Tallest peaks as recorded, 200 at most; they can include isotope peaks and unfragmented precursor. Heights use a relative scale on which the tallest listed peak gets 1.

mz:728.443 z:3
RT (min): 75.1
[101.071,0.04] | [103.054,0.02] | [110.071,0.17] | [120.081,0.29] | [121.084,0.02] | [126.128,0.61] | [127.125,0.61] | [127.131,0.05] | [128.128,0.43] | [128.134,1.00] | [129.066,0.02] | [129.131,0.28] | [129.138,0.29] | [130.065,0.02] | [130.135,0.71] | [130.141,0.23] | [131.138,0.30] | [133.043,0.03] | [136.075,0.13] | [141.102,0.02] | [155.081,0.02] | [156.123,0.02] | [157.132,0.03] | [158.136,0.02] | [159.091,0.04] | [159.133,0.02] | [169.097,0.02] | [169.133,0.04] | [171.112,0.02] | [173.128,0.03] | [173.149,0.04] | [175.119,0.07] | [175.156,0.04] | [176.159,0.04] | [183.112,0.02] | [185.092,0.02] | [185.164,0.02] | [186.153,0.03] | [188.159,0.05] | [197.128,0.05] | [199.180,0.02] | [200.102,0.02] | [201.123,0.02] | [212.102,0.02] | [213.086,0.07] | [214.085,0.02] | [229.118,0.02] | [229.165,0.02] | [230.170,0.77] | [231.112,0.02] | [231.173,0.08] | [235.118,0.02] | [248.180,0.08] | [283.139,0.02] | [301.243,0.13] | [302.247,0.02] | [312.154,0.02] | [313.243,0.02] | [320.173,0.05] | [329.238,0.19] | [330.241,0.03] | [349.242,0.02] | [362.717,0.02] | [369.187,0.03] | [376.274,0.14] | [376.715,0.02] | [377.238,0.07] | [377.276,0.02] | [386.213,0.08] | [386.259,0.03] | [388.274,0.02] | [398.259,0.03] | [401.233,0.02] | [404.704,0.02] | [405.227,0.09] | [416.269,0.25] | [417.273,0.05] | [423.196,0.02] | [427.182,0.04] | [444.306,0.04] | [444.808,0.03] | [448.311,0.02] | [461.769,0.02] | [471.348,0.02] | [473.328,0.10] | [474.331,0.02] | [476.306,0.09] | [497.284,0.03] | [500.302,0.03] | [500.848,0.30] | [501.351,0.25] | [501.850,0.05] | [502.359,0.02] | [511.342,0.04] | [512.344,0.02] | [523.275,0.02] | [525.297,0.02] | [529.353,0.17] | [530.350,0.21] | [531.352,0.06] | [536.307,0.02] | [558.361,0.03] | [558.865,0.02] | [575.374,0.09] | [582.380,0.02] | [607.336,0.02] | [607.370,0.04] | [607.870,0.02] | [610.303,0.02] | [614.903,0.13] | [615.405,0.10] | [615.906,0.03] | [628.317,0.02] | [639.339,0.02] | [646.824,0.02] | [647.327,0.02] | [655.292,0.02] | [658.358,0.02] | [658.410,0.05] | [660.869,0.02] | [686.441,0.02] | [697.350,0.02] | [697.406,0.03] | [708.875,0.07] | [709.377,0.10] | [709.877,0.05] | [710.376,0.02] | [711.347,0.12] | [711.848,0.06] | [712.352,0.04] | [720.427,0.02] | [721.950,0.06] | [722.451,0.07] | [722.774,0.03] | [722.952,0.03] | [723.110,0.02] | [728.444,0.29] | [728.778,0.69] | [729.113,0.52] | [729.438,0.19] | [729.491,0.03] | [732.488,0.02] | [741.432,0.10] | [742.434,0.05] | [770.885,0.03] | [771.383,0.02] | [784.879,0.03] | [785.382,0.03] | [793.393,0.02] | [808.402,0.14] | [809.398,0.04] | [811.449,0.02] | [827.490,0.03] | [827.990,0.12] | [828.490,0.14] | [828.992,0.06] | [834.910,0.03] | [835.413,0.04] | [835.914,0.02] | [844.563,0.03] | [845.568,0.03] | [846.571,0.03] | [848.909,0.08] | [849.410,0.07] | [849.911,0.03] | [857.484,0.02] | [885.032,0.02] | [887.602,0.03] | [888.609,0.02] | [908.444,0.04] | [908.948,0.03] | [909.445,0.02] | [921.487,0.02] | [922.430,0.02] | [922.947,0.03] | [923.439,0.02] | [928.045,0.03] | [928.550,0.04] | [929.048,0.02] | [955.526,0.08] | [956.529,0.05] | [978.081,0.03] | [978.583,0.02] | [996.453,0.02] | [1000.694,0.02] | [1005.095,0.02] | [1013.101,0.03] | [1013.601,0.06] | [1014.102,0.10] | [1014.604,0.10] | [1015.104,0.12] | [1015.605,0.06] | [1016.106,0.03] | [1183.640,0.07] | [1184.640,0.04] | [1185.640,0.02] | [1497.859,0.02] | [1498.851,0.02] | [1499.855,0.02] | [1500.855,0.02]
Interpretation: [TMT6plex]-VSLPDVDLDLK[TMT6plex]GPK[TMT6plex] 0.99
Monoisotopic mass: 2182.3182 Da | Bonds covered: 11 of 13 | Taxon: Mus musculus | Precursor neutral mass: 2182.307 Da
Peak identities: reporter ion = 126.13, reporter ion = 127.13, reporter ion = 127.13, reporter ion = 128.13, reporter ion = 128.13, reporter ion = 129.13, reporter ion = 129.14, reporter ion = 130.14, reporter ion = 130.14, reporter ion = 131.14, whole tag = 230.17, whole tag+i = 231.17, a1 = 301.24, a1+i = 302.25, int PDV = 312.15, b1 = 329.24, b1+i = 330.24, y1 = 376.27, y1+i = 377.28, a2 = 388.27, b2-18 = 398.26, b2 = 416.27, b2+i = 417.27, int PDVD = 427.18, y4(2+) = 444.31, y4(2+)+i = 444.81, y2 = 473.33, y2+i = 474.33, y5(2+) = 500.85, y5(2+)+i = 501.35, y5(2+)+2i = 501.85, b3-18 = 511.34, b3-18+i = 512.34, b3 = 529.35, y3 = 530.35, y3+i = 531.35, y6(2+) = 558.36, y6(2+)+i = 558.87, y7(2+) = 614.90, y7(2+)+i = 615.41, y7(2+)+2i = 615.91, int PDVDLD = 655.29, y9(2+) = 721.95, y9(2+)+i = 722.45, prec-17(3+) = 722.77, y9(2+)+2i = 722.95, prec-17(3+)+i = 723.11, prec(3+) = 728.44, prec(3+)+i = 728.78, prec(3+)+2i = 729.11, b5 = 741.43, b5+i = 742.43, b11(2+) = 827.49, y11(2+) = 827.99, y11(2+)+i = 828.49, y11(2+)+2i = 828.99, y4 = 887.60, y4+i = 888.61, y13(2+) = 928.05, y13(2+)+i = 928.55, y13(2+)+2i = 929.05, b7 = 955.53, b7+i = 956.53, y5 = 1000.69, b9 = 1183.64, b9+i = 1184.64, b9+2i = 1185.64

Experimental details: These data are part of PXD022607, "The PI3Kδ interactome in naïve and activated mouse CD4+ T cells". The sample analysed here came from Mus musculus. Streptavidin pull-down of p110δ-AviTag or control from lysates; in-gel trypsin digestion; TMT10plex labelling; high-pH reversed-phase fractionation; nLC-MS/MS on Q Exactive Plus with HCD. Digestion protease: trypsin. Fragmentation by HCD; spectra measured on Q Exactive Plus.